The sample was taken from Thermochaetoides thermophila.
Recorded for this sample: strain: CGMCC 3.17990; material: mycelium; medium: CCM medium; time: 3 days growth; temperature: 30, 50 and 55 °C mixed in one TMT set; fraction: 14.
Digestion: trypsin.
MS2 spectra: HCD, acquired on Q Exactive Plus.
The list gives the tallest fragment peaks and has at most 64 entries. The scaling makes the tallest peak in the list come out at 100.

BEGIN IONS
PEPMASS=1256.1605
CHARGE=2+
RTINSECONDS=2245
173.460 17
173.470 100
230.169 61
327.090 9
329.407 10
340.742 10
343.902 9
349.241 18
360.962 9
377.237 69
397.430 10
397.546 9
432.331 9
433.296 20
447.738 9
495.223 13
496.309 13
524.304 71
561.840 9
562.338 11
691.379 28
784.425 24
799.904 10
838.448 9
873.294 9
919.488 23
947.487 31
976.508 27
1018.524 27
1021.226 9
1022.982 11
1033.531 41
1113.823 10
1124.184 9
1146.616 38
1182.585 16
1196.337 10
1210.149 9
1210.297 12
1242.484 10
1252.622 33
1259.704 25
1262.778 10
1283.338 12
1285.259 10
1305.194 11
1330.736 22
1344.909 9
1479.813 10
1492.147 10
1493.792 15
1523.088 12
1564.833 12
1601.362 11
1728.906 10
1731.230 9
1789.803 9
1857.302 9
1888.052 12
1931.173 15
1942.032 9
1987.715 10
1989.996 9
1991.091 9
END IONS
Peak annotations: 433.30 -> y2 +GK[TMT6plex], 562.34 -> y3 +E, 691.38 -> y4 +E, 919.49 -> y6 +LD, 976.51 -> y7 +G, 1033.53 -> y8 +G, 1146.62 -> y9 +L, 1259.70 -> y10 +I, 1330.74 -> y11 +A, 1493.79 -> y12 +Y, 1564.83 -> y13 +A, 377.24 -> b1 +[TMT6plex]-F, 524.30 -> b2 +F, 784.43 -> b4 +PY, 947.49 -> b5 +Y, 1018.52 -> b6 +A, 1252.62 -> b8 +YA, 349.24 -> a1, 496.31 -> a2, 495.22 -> int. PYYA, 230.17 -> intact tag
Match: [TMT6plex]-FFPYYAYAILGGLDEEGK[TMT6plex] (prob. 0.99)
PTMs: a TMT 6/10/11-plex tag on the N-terminus and a TMT 6/10/11-plex tag on K18
Molecular formula: C116[13C]8H177N21[15N]2O32
Calculated monoisotopic mass: 2510.3139 Da
Bonds covered: 14 of 17
Protein's organism: Chaetomium thermophilum
Neutral mass: 2510.306 Da
Order taken from the database: P3-Y4, L13-D14, G17-K18